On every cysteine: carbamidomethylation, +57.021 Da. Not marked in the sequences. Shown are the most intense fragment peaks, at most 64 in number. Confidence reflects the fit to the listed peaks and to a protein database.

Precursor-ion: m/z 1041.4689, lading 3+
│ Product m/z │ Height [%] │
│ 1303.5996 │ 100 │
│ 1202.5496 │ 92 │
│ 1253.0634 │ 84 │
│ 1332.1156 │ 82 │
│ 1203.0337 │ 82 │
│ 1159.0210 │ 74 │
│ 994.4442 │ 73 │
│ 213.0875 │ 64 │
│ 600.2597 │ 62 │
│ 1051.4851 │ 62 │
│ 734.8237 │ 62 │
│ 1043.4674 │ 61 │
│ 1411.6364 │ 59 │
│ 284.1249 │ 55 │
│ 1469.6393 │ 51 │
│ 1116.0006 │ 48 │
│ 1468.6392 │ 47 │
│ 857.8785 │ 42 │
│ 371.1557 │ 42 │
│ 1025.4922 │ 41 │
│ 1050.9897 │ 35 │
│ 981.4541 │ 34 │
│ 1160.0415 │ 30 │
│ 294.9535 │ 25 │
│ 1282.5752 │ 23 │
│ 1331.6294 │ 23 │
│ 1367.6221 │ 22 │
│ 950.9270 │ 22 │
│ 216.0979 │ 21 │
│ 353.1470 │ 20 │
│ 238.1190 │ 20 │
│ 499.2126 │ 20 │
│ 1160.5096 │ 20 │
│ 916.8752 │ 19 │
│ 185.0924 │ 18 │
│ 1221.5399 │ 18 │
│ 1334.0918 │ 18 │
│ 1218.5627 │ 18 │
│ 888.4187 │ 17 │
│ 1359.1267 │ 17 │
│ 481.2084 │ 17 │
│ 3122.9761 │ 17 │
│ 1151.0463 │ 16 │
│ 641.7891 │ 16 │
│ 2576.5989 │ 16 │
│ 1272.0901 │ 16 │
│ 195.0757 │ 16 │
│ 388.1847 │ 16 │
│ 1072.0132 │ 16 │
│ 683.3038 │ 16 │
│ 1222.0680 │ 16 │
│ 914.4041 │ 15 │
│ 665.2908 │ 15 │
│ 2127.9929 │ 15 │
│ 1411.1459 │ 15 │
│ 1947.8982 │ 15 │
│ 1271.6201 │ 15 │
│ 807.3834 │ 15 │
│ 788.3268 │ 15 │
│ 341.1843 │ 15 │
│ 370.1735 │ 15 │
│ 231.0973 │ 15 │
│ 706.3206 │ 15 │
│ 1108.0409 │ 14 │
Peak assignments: y7 = 807.3834 | y9 +SS = 981.4541 | y12 +TEA = 1282.5752 | y12^2 = 641.7891 | y13 +E = 1411.6364 | y13^2 = 706.3206 | y14 +G = 1468.6392 | y14^2 = 734.8237 | y16^2 +M[+15.9949]V = 857.8785 | y18^2 +SV = 950.9270 | y19^2 +S = 994.4442 | y20^2 +I = 1050.9897 | y22^2 +SE = 1159.0210 | y23^2 +S = 1202.5496 | y24^2 +T = 1253.0634 | y25^2 +T = 1303.5996 | y26^2 +Q = 1367.6221 | y27^2 +S = 1411.1459 | b2 +ET = 231.0973 | y26-NH3^2 = 1359.1267 | b2-H2O = 213.0875 | b3-H2O = 284.1249 | b4-H2O = 371.1557 | b5-H2O = 499.2126 | b6-H2O = 600.2597 | b8-H2O = 788.3268 | internal SQ = 216.0979 | internal TASQ = 388.1847 | y20^2 13C = 1051.4851 | y14 13C = 1469.6393
Call: ETASQTTSSEISSVM[+15.9949]VGETEASSSSQDKDK - very strong
Chemical formula: C122H204N34O59S; Neutral mass: 3121.385 Da; Residues whose order the peaks leave open: E1-T2, S9-E10, S13-V14, M15-V16, T19-A21, S24-K30

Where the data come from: Sample origin: Homo sapiens. enzyme=trypsin. The technique used to fragment the peptides was HCD.